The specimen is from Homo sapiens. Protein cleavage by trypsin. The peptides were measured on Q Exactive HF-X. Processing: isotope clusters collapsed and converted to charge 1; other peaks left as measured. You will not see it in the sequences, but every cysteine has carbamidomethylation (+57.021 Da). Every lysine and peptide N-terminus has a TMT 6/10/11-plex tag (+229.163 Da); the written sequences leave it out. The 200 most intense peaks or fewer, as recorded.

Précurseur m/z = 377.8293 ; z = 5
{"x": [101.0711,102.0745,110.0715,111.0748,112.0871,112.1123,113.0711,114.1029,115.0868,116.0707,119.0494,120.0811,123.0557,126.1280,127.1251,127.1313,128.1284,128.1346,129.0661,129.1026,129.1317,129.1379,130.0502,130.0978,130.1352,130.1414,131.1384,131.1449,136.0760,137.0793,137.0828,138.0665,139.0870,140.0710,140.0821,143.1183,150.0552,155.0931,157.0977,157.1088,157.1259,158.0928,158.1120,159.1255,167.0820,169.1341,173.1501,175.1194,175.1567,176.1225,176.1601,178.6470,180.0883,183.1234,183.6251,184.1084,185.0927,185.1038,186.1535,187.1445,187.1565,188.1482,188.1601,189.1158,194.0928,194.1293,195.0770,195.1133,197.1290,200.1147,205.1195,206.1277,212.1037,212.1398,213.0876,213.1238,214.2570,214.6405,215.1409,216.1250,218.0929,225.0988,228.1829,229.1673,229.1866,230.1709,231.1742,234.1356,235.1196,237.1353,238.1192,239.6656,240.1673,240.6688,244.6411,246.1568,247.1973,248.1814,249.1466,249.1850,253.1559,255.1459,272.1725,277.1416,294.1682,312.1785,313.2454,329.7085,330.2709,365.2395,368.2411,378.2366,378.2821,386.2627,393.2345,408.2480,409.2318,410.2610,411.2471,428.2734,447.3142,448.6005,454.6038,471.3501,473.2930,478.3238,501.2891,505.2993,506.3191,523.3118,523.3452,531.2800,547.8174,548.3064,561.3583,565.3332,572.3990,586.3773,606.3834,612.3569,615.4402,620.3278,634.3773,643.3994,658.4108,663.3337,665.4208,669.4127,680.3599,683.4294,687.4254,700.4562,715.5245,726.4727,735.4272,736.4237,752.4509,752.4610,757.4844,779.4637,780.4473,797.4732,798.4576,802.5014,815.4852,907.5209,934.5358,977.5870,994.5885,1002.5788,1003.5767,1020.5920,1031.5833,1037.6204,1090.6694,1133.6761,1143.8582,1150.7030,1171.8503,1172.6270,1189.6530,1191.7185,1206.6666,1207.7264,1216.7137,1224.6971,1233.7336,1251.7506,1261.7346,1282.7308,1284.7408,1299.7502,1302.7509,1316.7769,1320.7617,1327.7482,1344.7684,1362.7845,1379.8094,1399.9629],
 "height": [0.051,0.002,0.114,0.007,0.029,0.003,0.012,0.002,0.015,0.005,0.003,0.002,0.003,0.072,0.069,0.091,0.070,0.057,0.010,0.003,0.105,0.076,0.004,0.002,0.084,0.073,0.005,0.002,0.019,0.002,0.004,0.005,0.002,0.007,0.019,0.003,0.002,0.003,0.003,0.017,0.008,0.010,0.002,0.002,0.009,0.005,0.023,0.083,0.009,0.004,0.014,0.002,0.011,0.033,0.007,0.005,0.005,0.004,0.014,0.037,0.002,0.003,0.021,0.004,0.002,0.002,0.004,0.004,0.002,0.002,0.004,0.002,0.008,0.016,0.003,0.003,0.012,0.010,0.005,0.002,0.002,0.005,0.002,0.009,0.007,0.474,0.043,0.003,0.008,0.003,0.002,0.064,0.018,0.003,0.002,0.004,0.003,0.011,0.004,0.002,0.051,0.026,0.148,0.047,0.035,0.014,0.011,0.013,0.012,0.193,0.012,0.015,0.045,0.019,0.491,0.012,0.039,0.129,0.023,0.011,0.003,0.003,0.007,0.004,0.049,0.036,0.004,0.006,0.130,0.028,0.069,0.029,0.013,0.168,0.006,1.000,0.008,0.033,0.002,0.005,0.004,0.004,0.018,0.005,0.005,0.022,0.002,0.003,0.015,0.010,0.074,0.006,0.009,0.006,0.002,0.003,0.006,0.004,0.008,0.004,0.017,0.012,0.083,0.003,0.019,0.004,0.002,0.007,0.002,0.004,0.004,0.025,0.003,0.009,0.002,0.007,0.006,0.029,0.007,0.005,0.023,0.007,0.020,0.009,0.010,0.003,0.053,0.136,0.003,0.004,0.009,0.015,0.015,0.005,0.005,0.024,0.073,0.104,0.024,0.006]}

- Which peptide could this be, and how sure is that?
  - YIQTLKDHRPR (99%)

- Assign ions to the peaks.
  101.0711  Imm-Q
102.0745  Imm-Q iso1
110.0715  Imm-H
111.0748  Imm-H iso1
112.0871  Imm-R-NH3
126.1280  tag reporter
127.1251  tag reporter
127.1313  tag reporter
128.1284  tag reporter
128.1346  tag reporter
129.1317  tag reporter
129.1379  tag reporter
130.1352  tag reporter
130.1414  tag reporter
131.1384  tag reporter
131.1449  tag reporter
136.0760  Imm-Y
137.0793  Imm-Y iso1
157.1088  y1-H2O
158.0928  y1-NH3
158.1120  y1-H2O iso1
175.1194  y1
176.1225  y1 iso1
187.1445  int. TL-CO
188.1482  int. TL-CO iso1
189.1158  y4³⁺
197.1290  int. TL-H2O
206.1277  y3-NH3²⁺
214.6405  y3²⁺
215.1409  int. TL
230.1709  cleaved tag
231.1742  cleaved tag iso1
255.1459  y2-NH3
272.1725  y2
294.1682  int. HR
365.2395  a1
393.2345  b1
410.2610  y3-H2O
411.2471  y3-NH3
428.2734  y3
471.3501  int. LK
473.2930  int. KD
478.3238  a2
506.3191  b2
548.3064  y4-NH3
565.3332  y4
572.3990  int. TLK
586.3773  int. LKD
606.3834  a3
634.3773  b3
663.3337  y5-NH3
680.3599  y5
687.4254  int. TLKD
700.4562  int. QTLK
735.4272  b4
1020.5920  y6-NH3
1037.6204  y6
1133.6761  y7-NH3
1150.7030  y7
1233.7336  y8-H2O
1251.7506  y8
1362.7845  y9-NH3
1379.8094  y9

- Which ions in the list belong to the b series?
  b1, b2, b3 and b4.

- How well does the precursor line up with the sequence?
  Theoretical m/z 377.8293; mass error +0.1 ppm.

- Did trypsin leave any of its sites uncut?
  Total missed: 1 (after K6).

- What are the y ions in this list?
  y1, y2, y3, y4, y5, y6, y7, y8 and y9.